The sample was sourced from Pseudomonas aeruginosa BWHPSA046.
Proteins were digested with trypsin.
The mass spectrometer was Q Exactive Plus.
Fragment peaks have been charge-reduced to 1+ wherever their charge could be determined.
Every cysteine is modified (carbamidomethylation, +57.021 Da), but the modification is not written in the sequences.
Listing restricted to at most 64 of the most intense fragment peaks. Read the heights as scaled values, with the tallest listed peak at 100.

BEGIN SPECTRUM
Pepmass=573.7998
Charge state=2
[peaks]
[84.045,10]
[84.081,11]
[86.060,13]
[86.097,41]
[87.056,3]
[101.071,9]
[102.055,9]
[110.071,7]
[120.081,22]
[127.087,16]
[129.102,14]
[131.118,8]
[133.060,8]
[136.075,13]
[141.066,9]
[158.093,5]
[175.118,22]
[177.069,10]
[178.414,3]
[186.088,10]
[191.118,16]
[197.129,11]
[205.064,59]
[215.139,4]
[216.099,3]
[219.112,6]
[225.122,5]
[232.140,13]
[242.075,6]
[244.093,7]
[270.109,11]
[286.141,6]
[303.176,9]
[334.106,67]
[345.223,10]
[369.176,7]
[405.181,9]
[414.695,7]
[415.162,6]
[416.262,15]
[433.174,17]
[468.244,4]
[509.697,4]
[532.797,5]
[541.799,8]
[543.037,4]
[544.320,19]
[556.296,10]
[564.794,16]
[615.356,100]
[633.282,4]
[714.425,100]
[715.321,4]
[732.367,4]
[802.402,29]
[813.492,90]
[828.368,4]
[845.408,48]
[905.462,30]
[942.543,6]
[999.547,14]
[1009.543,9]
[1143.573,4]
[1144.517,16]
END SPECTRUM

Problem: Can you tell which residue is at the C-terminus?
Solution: Arginine, symbol R.

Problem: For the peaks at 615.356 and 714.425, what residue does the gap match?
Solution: It works out to 99.069, which fits valine (V) (residue mass 99.068).

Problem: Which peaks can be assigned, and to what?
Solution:
84.05	imm E-H2O
86.10	imm L/I
101.07	imm Q
102.06	imm E
141.07	b2-CH4SO
158.09	y1-NH3
175.12	y1
177.07	a2
205.06	b2
232.14	y2
270.11	b3-CH4SO
286.14	internal GEV
334.11	b3
345.22	y3
369.18	b4-CH4SO
405.18	a4
415.16	b4-H2O
416.26	y4
433.17	b4
468.24	b5-CH4SO
541.80	p-CH4SO 2+
544.32	y5
564.79	p-H2O 2+
615.36	y6
714.43	y7
813.49	y8
942.54	y9
999.55	y10

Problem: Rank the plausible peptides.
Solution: M[+15.9949]GEVVAQALGR
How sure: secure

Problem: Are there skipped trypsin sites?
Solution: No missed sites.